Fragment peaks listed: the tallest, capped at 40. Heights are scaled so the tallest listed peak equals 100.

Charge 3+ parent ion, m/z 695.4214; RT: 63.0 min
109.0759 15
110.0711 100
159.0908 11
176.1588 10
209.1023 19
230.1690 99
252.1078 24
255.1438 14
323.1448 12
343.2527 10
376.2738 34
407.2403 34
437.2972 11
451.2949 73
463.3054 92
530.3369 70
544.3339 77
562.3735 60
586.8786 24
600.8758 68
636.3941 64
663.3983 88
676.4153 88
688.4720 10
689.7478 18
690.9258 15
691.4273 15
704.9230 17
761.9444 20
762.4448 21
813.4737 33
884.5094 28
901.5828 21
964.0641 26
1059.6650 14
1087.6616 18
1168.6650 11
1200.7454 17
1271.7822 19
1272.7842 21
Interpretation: (+229.16)-TK(+229.16)VNWLAHNVSK(+229.16)
Confidence in the match: 99%
Alternative assignments: none
Chemical formula: C87[13C]12H161N22[15N]3O23 | Precursor error: -4.2 ppm | Cleavages seen: 9 of 11
Assigned peaks: y1 376.2738, y2 463.3054, y3 562.3735, y4 676.4153, y5 813.4737, y5++ 407.2403, y6 884.5094, b2 688.4720, b4 901.5828, b4++ 451.2949, b5 1087.6616, b5++ 544.3339, b6 1200.7454, b6++ 600.8758, b7 1271.7822, b7++ 636.3941, b8++ 704.9230, b9++ 761.9444, a5 1059.6650, precursor-NH3+++ 689.7478, internal AH 209.1023, internal HN 252.1078, internal AHN 323.1448, imm. H 110.0711, imm. W 159.0908, intact tag 230.1690, b9++ isotope 762.4448, b7 isotope 1272.7842

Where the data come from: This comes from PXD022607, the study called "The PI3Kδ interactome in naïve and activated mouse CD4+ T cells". Taxon: Mus musculus. The sample: material: CD4+ T cell blasts; extract: streptavidin affinity purification; mixed: p110δ-AviTag vs control pull-down, unstimulated vs TCR-stimulated. Cleaved with trypsin. How were the spectra acquired? On Q Exactive Plus, using HCD.